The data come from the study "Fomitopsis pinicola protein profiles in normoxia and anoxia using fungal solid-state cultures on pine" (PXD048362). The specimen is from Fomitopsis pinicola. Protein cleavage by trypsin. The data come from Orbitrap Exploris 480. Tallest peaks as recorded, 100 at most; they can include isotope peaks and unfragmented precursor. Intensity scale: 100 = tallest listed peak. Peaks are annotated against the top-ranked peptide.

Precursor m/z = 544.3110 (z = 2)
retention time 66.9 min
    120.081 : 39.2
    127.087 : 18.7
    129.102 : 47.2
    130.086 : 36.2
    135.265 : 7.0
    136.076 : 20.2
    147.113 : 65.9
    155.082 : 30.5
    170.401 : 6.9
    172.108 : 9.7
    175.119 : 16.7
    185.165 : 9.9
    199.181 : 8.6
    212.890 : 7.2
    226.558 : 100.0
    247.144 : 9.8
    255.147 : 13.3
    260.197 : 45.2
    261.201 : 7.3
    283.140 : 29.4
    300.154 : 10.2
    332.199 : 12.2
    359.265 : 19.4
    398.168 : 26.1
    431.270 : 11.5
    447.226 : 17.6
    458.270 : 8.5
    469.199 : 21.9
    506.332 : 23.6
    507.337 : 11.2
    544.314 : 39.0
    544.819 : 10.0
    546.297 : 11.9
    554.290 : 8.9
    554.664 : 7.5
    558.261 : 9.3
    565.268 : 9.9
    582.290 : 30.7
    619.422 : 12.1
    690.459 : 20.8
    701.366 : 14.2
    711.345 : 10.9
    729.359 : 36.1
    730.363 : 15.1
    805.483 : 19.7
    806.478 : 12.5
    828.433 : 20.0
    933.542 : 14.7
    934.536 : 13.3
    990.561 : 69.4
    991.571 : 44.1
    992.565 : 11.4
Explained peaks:
147.113 y1 +K
260.197 y2 +I
359.265 y3 +V
506.332 y4 +F
619.422 y5 +L
690.459 y6 +A
805.483 y7 +D
933.542 y8 +Q
990.561 y9 +G
155.082 b2 +PG
283.140 b3 +Q
398.168 b4 +D
469.199 b5 +A
582.290 b6 +L
729.359 b7 +F
828.433 b8 +V
129.102 y1-H2O
130.086 y1-NH3
458.270 y8-H2O++
565.268 b6-NH3
711.345 b7-H2O
127.087 a2
255.147 a3
701.366 a7
544.314 prec++
247.144 int(FV)
300.154 int(DAL)
332.199 int(ALF)
447.226 int(DALF)
120.081 immonium F
261.201 y2 13C
507.337 y4 13C
544.819 prec++ 13C
730.363 b7 13C
991.571 y9 13C
Sequences that fit:
* PGQDALFVIK [99%]
Modified residues: none | Formula: C51H82N12O14 | Share of listed intensity explained: 76% | Backbone bonds with an ion: 9 of 9 | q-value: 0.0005 | Protein match: Uncharacterized protein (FOMPIDRAFT_1023367, S8EDJ6) | Protein positions: 170-179 | Precursor neutral mass: 1086.607 Da | Cleavage: one end was not made by the enzyme | Residues whose order the peaks leave open: none